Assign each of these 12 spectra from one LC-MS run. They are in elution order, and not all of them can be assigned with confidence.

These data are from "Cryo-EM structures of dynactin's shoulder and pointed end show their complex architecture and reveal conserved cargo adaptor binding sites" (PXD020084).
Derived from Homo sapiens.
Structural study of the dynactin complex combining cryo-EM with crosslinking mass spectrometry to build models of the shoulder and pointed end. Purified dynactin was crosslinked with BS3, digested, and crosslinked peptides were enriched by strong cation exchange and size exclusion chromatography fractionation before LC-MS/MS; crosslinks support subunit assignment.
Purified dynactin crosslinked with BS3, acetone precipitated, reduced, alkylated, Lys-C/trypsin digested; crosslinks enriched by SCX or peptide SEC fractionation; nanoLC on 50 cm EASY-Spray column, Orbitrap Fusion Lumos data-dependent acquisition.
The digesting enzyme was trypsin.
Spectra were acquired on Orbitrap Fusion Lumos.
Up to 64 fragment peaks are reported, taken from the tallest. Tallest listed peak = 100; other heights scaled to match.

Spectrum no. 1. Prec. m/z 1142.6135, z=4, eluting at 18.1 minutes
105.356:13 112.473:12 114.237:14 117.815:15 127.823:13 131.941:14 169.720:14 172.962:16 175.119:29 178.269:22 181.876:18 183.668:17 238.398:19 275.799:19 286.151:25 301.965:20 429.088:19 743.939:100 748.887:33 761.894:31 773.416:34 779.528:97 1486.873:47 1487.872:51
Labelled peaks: none made
First choice: unassigned

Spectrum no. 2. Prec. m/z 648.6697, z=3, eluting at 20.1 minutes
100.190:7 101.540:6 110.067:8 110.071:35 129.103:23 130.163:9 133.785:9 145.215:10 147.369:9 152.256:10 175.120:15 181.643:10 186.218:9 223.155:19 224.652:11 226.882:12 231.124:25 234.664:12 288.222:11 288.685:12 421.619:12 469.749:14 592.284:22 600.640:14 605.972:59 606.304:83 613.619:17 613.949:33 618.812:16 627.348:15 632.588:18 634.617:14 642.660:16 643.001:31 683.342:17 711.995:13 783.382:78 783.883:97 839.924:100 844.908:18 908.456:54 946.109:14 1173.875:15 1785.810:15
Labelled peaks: none made
First choice: not identified

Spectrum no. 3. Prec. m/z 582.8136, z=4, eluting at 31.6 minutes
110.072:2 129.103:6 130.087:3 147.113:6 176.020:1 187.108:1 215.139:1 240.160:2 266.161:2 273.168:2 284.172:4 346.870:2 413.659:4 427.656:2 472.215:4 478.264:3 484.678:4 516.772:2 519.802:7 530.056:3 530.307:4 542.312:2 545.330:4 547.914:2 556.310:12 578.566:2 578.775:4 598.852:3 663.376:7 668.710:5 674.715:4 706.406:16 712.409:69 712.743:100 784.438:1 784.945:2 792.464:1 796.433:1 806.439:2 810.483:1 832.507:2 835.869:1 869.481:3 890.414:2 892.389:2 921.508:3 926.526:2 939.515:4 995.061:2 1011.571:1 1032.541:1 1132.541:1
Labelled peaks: none made
First choice: unidentified

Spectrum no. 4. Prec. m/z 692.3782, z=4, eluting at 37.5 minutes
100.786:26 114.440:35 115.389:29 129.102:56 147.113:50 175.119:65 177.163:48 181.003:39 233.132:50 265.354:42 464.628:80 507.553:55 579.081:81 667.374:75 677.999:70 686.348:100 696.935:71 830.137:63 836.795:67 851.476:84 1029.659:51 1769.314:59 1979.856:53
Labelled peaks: none made
First choice: no peptide assigned

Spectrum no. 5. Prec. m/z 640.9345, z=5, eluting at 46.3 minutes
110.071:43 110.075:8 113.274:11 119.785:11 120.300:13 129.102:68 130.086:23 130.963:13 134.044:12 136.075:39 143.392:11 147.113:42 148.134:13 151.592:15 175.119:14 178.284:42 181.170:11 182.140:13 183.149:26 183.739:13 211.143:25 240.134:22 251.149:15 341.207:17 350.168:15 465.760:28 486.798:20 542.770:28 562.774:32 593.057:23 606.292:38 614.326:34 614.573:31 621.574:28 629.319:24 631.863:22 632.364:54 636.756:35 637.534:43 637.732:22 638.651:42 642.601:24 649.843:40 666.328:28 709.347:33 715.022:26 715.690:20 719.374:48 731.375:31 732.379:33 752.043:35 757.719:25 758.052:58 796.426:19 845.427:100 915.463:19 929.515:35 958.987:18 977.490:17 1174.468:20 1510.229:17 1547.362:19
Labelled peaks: none made
First choice: no reliable match

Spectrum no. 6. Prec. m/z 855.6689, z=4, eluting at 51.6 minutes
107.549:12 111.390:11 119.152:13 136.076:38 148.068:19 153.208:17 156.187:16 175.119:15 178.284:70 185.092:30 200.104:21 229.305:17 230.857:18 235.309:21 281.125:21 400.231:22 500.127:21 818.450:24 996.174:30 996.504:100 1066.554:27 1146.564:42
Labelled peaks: none made
First choice: unknown

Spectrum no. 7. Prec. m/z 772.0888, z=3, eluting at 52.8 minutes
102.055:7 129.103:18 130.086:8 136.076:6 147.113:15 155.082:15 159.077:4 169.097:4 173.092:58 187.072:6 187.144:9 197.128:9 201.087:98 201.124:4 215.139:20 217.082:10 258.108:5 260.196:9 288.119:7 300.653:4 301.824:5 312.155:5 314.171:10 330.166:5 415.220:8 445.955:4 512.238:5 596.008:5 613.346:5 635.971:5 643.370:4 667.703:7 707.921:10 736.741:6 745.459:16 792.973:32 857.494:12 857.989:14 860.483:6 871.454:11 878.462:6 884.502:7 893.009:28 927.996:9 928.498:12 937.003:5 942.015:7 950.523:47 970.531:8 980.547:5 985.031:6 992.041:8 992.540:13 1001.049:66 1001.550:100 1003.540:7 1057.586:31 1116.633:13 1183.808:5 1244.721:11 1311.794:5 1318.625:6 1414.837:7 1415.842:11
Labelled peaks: 102.055 -> imm. E | 129.103 -> y1-H2O | 130.086 -> y1-NH3 | 147.113 -> y1 | 260.196 -> y2 | 312.155 -> internal LSE-H2O | 314.171 -> b3 | 330.166 -> internal LSE | 415.220 -> b4 | 512.238 -> b5-H2O | 667.703 -> y18^3 | 745.459 -> y6 | 884.502 -> y16-NH3^2 | 893.009 -> y16^2 | 942.015 -> y17-NH3^2 | 950.523 -> y17^2 | 992.041 -> y18-H2O^2 | 992.540 -> y18-NH3^2 | 1001.049 -> y18^2 | 1001.550 -> y18^2 isotope
First choice: LAETDRHTFLAGVASLSERLK (85%); alternatively anything else (15%)
Intensity explained: 43%
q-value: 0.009
Order not fixed by the main ion series: L1-E3, R6-S15, L16-R19

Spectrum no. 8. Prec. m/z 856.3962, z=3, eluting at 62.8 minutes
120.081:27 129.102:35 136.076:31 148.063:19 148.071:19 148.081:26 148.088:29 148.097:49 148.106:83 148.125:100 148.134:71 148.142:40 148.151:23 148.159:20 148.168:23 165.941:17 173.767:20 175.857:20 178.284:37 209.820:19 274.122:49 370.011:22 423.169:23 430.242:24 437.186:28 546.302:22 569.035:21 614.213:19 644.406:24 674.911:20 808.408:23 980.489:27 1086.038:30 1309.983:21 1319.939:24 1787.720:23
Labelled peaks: none made
First choice: unassigned

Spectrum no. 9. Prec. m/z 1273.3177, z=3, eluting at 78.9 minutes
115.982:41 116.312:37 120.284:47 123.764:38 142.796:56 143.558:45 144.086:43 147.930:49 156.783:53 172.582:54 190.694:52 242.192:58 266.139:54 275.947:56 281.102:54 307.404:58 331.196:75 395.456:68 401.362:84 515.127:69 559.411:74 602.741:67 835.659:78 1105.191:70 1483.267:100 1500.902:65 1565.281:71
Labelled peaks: none made
First choice: not identified

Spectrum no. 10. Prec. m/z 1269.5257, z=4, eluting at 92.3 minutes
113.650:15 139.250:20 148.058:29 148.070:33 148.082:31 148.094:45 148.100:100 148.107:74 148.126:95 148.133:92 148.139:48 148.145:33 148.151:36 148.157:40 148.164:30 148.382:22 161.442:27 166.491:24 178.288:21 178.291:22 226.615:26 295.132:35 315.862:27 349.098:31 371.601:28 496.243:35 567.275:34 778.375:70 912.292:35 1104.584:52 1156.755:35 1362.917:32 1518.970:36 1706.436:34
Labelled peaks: none made
First choice: unassigned

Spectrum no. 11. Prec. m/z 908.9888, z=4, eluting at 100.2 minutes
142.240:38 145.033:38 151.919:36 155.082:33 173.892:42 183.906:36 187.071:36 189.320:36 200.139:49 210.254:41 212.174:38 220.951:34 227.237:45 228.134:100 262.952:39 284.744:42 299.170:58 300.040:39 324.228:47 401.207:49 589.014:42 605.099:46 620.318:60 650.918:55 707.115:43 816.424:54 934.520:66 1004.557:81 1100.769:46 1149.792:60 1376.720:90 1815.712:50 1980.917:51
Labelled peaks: none made
First choice: unassigned

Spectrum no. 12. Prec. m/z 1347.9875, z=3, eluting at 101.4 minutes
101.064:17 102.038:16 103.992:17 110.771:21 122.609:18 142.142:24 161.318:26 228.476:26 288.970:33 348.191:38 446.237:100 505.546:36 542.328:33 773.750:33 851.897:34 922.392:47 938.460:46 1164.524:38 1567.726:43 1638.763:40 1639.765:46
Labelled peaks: 348.191 -> b3 | 446.237 -> y4 | 922.392 -> b9 | 938.460 -> y8 | 1164.524 -> b11 | 1567.726 -> y14 | 1638.763 -> y15 | 1639.765 -> y15 isotope
First choice: SFIMGADEALESELGLGELAGLTVANEADSLTYDIANNK (60%); alternatively anything else (40%)